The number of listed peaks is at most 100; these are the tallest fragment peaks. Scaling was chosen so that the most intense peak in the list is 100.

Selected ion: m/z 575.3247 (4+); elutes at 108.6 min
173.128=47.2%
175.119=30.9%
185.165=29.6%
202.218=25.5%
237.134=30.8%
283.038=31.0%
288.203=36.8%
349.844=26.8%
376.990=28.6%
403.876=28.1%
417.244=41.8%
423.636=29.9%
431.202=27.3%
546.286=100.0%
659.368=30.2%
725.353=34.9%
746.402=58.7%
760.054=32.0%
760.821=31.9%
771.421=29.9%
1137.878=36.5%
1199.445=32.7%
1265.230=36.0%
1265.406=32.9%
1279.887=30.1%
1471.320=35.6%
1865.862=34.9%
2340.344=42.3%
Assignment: VHTVVISVQHIPEISLEEIR
Conf.: 0.90
Molecular formula: C103H172N28O31; Calculated mass: 2297.2743 Da; Explained intensity: 33%; Protein: S-adenosylmethionine synthase (mat2al, A0A671WRS4); Protein's organism: Sparus aurata; Observed mass: 2297.270 Da; Order taken from the database: V1-H2, T3-I14
Peak assignments: 175.119 (y1), 237.134 (b2), 288.203 (y2), 417.244 (y3), 546.286 (y4), 659.368 (y5), 746.402 (y6)

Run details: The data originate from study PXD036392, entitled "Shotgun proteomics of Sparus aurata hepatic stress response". This one is from Sparus aurata. Liver proteins extracted in urea/thiourea/CHAPS, cleaned up, SP3 digestion with Trypsin/LysC; 500 ng peptides on nanoLC (50 cm C18 EASY-Spray) coupled to Q Exactive, positive-mode DDA top-10 HCD, label-free. Sample details: material: liver; trial: overcrowding; time: 54 days. The proteins were cleaved with trypsin. MS used: Q Exactive.